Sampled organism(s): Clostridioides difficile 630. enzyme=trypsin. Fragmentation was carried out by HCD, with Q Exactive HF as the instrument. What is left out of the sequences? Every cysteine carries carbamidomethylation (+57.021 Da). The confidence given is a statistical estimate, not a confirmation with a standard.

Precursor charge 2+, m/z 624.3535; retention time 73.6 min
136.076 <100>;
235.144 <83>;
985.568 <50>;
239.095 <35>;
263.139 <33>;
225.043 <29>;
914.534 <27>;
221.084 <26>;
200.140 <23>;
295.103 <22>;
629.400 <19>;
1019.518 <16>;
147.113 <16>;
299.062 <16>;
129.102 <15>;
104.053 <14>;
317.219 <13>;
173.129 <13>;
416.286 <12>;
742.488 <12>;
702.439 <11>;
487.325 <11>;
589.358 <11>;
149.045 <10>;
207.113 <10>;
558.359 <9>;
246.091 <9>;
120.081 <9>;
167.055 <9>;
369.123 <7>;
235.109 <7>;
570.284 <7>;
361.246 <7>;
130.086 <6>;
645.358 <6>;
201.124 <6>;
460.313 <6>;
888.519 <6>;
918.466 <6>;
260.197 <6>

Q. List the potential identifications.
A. VYAGDIAAAVGLK
Confidence in the match: near certain, 99%

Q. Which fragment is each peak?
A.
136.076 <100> [imm. Y];
235.144 <83> [a2];
985.568 <50> [y11];
239.095 <35> [unassigned];
263.139 <33> [b2];
225.043 <29> [unassigned];
914.534 <27> [y10];
221.084 <26> [unassigned];
200.140 <23> [unassigned];
295.103 <22> [unassigned];
629.400 <19> [y7];
1019.518 <16> [unassigned];
147.113 <16> [y1];
299.062 <16> [unassigned];
129.102 <15> [y1-H2O];
104.053 <14> [unassigned];
317.219 <13> [y3];
173.129 <13> [unassigned];
416.286 <12> [y4];
742.488 <12> [y8];
702.439 <11> [unassigned];
487.325 <11> [y5];
589.358 <11> [unassigned];
149.045 <10> [unassigned];
207.113 <10> [int(YA-CO)];
558.359 <9> [y6];
246.091 <9> [unassigned];
120.081 <9> [unassigned];
167.055 <9> [unassigned];
369.123 <7> [unassigned];
235.109 <7> [int(YA)];
570.284 <7> [unassigned];
361.246 <7> [unassigned];
130.086 <6> [y1-NH3];
645.358 <6> [unassigned];
201.124 <6> [unassigned];
460.313 <6> [unassigned];
888.519 <6> [unassigned];
918.466 <6> [unassigned];
260.197 <6> [y2]
Apparently also in the isolation window: MNNWIEVTIK (2+), giving b2 246.091, y3 361.246, y4 460.313, y5 589.358, y6 702.439, y7 888.519